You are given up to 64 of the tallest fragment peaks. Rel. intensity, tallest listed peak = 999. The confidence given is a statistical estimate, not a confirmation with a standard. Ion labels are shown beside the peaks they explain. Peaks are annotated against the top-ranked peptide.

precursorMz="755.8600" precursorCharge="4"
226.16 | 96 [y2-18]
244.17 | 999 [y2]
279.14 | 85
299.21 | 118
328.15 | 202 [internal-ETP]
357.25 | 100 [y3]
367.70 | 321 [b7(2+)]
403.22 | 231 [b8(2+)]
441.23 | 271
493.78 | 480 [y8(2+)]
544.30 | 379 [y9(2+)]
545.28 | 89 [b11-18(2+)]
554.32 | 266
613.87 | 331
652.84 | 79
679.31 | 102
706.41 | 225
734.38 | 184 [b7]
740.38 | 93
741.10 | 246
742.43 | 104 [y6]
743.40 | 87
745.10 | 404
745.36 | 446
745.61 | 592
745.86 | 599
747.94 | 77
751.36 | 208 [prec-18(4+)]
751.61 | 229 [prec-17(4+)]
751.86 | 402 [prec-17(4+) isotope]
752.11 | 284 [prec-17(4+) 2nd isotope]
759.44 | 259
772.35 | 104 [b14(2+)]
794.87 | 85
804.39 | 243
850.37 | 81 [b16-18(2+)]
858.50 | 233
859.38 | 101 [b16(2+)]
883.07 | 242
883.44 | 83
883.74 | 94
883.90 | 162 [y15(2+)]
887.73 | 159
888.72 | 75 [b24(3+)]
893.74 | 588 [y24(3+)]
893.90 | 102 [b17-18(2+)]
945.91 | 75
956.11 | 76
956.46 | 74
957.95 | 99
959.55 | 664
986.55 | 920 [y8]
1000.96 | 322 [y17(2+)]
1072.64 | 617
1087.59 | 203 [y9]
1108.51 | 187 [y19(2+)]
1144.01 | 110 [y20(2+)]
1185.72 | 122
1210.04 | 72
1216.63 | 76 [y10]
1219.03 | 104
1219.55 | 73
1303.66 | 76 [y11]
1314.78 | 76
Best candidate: (carb)-LGKPSAHASQSFC(cam)ESSSETPFHFTLPK
Assignment confidence: 99%
Precursor error: -0.8 ppm
Protein match: TP53-binding protein 1 (TP53BP1, Q12888)
Location: 884-910
Measured neutral mass: 3019.411 Da

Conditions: This sample is of Homo sapiens origin. Recorded for this sample: strain: U2OS; treatment: hydroxyurea; time: 2 h; extract: His10-SUMO-2 conjugate purification (denaturing). Digest: trypsin. These are HCD spectra.